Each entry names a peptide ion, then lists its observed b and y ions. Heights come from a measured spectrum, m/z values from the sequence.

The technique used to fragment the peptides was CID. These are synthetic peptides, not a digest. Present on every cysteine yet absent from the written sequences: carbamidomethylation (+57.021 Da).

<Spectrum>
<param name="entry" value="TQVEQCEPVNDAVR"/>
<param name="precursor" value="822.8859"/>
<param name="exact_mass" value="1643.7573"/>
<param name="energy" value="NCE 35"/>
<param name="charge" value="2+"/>
<masses>230.1135 274.1874 329.1819 345.2245 385.7114 450.2327 458.2245 460.2514 530.2480 574.2944 586.2831 594.2773 658.7986 673.3628 708.3328 746.3138 770.4155 772.3621 875.3564 899.4581 972.4091 1059.4888 1071.4775 1185.5205 1187.5474 1300.5474 1316.5900 1371.5845 1415.6583 1470.6530</masses>
<heights>4 19 45 26 4 1 57 45 2 206 67 23 24 28 127 101 1000 8 343 247 4 316 134 39 184 41 211 21 118 91</heights>
<label>"b2+" "y2+" "b3+" "y3+" "y7++" "y8++" "b4+" "y4+" "y9++" "y5+" "b5+" "y10++" "y11++" "y6+" "y12++" "b6+" "y7+" "y13++" "b7+" "y8+" "b8+" "y9+" "b9+" "b10+" "y10+" "b11+" "y11+" "b12+" "y12+" "b13+"</label>
</Spectrum>

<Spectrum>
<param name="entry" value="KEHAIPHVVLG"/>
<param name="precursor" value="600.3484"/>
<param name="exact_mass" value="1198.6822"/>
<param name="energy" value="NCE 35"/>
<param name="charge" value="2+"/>
<masses>189.1234 258.1448 288.1918 290.1661 311.1896 387.2602 395.2037 403.2502 407.2219 456.7561 466.2408 471.7796 506.2903 524.3191 536.3009 562.8324 579.3250 621.3719 676.3777 734.4559 805.4930 813.4366 912.5050 942.5519 1011.5734 1071.5946</masses>
<heights>8 13 16 1 1 10 21 1 45 302 24 28 938 16 41 1000 322 293 10 24 27 33 86 29 15 15</heights>
<label>"y2+" "b2+" "y3+" "b5++" "y6++" "y4+" "b3+" "y8++" "b7++" "b8++" "b4+" "y9++" "b9++" "y5+" "y10++" "b10++" "b5+" "y6+" "b6+" "y7+" "y8+" "b7+" "b8+" "y9+" "b9+" "y10+"</label>
</Spectrum>

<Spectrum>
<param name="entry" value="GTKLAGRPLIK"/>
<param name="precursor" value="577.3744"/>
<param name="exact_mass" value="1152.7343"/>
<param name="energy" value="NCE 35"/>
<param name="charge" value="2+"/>
<masses>236.1499 260.1969 287.1714 342.2318 342.7112 373.2809 377.7503 391.2376 400.2554 434.2924 447.7796 470.3337 471.2926 498.3398 504.3217 528.3140 626.4348 683.4563 684.4152 754.4934 781.4679 867.5775 894.5519 995.6724 1007.6360</masses>
<heights>15 75 76 12 12 45 9 27 305 102 262 223 261 394 494 143 153 568 389 1000 37 629 225 34 453</heights>
<label>"b5++" "y2+" "b3+" "y6++" "b7++" "y3+" "y7++" "b8++" "b4+" "y8++" "b9++" "y4+" "b5+" "y9++" "b10++" "b6+" "y5+" "y6+" "b7+" "y7+" "b8+" "y8+" "b9+" "y9+" "b10+"</label>
</Spectrum>

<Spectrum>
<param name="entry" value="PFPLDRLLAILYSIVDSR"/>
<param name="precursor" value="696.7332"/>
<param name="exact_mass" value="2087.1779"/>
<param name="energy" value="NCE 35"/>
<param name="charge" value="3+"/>
<masses>245.1284 262.1510 295.1689 342.1812 363.7003 377.1779 420.2165 420.2423 455.2653 476.2463 512.3029 533.3006 568.8192 568.8450 570.2922 589.3304 625.3611 625.3870 676.3624 706.9186 726.3933 750.4347 759.9537 817.4672 839.4258 839.4774 856.5109 874.0093 914.0244 922.5356 952.5098 952.5615 957.5404 996.0698 1023.5986 1065.5939 1136.6310 1136.6826 1249.7151 1249.7667 1412.8301</masses>
<heights>84 95 21 25 12 61 39 39 42 202 136 57 321 321 41 130 377 377 276 23 21 99 23 35 337 337 143 36 238 1000 103 103 26 25 40 25 77 77 23 23 3</heights>
<label>"b2+" "y2+" "y5++" "b3+" "b6++" "y3+" "y7++" "b7++" "b4+" "y4+" "b9++" "y9++" "y10++" "b10++" "b5+" "y5+" "y11++" "b11++" "y6+" "b12++" "b6+" "b13++" "y13++" "y14++" "y7+" "b7+" "b15++" "y15++" "b16++" "y16++" "y8+" "b8+" "b17++" "y17++" "b9+" "y9+" "y10+" "b10+" "y11+" "b11+" "b12+"</label>
</Spectrum>

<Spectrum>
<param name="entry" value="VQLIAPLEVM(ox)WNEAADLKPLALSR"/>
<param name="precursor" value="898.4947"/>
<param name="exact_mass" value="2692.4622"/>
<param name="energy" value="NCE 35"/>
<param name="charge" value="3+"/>
<masses>262.1510 280.1818 328.7081 341.2183 375.2350 446.2722 449.2976 454.3024 506.8111 525.3395 542.3297 559.3562 577.8482 622.3923 642.3695 656.4090 699.3910 735.4763 784.5040 792.4307 864.5189 865.9484 915.4825 963.5873 1012.6149 1019.5375 1036.5459 1068.0640 1110.6228 1124.6060 1154.6892 1160.1245 1216.6665 1260.1825 1283.7318 1296.7020 1297.7042 1397.7747 1410.7450 1539.7876 1610.8247 1681.8618 1796.8888 1909.9728</masses>
<heights>3 7 17 661 17 23 37 484 16 1000 40 10 43 33 39 288 86 107 70 164 133 417 414 56 45 42 188 19 45 26 18 32 14 15 36 21 9 8 13 4 22 4 7 5</heights>
<label>"y2+" "y5++" "y6++" "b3+" "y3+" "y4+" "y8++" "b4+" "y9++" "b5+" "y10++" "y5+" "y11++" "b6+" "y12++" "y6+" "y13++" "b7+" "y7+" "y14++" "b8+" "y15++" "y16++" "b9+" "y9+" "b18++" "y18++" "b19++" "b10+" "b20++" "y11+" "b21++" "b22++" "b23++" "y12+" "b11+" "y23++" "y13+" "b12+" "b13+" "b14+" "b15+" "b16+" "b17+"</label>
</Spectrum>

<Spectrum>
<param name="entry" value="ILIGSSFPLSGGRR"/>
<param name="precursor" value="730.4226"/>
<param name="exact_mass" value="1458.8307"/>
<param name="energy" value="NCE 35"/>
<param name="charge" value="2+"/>
<masses>227.1754 331.2201 340.2595 388.2415 397.2809 445.2538 445.2630 484.3130 488.7698 532.2858 532.2950 560.7965 571.3450 617.3386 643.3668 645.3791 673.8806 718.4134 742.4318 815.4662 889.5002 928.5502 976.5323 1015.5823 1063.5643 1072.6038 1120.5858 1129.6252 1233.6698 1285.7263</masses>
<heights>147 59 71 66 98 264 264 153 399 414 414 389 180 1000 125 319 427 540 477 407 253 32 719 181 116 45 232 41 178 733</heights>
<label>"b2+" "y2+" "b3+" "y3+" "b4+" "y8++" "y4+" "b5+" "y9++" "y10++" "y5+" "y11++" "b6+" "y12++" "b13++" "y6+" "y13++" "b7+" "y7+" "b8+" "y8+" "b9+" "y9+" "b10+" "y10+" "b11+" "y11+" "b12+" "y12+" "b13+"</label>
</Spectrum>

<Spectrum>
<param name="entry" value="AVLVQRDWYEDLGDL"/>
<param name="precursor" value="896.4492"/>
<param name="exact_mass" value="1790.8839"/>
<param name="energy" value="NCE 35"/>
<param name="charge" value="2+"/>
<masses>284.1969 304.1503 383.2653 417.2344 484.7693 511.3239 532.2613 566.3009 630.8222 641.2910 661.3039 667.4250 688.3357 705.3203 744.8777 754.8544 773.3884 782.4519 811.3965 824.3672 830.9019 968.5312 1010.4465 1125.4735 1131.5946 1260.6372 1281.5746 1375.6641 1409.6332 1488.7482 1508.7015 1545.7697 1621.7856 1660.7965</masses>
<heights>38 30 53 93 5 27 137 52 62 3 211 201 895 4 552 68 285 158 84 370 1000 696 89 55 689 537 83 299 78 124 30 31 10 5</heights>
<label>"b3+" "y3+" "b4+" "y4+" "b8++" "b5+" "y5+" "b9++" "b10++" "y10++" "y6+" "b6+" "b11++" "y11++" "b12++" "y12++" "b13++" "b7+" "y13++" "y7+" "b14++" "b8+" "y8+" "y9+" "b9+" "b10+" "y10+" "b11+" "y11+" "b12+" "y12+" "b13+" "y13+" "b14+"</label>
</Spectrum>

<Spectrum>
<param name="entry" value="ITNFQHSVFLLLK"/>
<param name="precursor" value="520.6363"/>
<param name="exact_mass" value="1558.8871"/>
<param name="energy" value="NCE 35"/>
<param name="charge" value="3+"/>
<masses>147.1128 187.1441 215.1390 260.1969 317.2203 329.1819 371.1876 373.2809 410.2706 414.7036 464.2378 476.2504 478.8000 486.3650 542.8293 594.3140 604.3090 616.3635 633.4334 673.3850 707.3981 723.9088 732.5018 741.3679 819.5339 828.3999 927.4683 956.5928 1074.5367 1084.6514 1187.6207 1231.7197 1300.7048</masses>
<heights>1 60 87 13 20 8 19 20 4 10 87 28 32 44 56 14 6 117 60 1000 10 588 31 13 30 2 7 14 3 6 4 1 2</heights>
<label>"y1+" "y3++" "b2+" "y2+" "y5++" "b3+" "b6++" "y3+" "y7++" "b7++" "b8++" "b4+" "y8++" "y4+" "y9++" "b10++" "b5+" "y10++" "y5+" "y11++" "b12++" "y12++" "y6+" "b6+" "y7+" "b7+" "b8+" "y8+" "b9+" "y9+" "b10+" "y10+" "b11+"</label>
</Spectrum>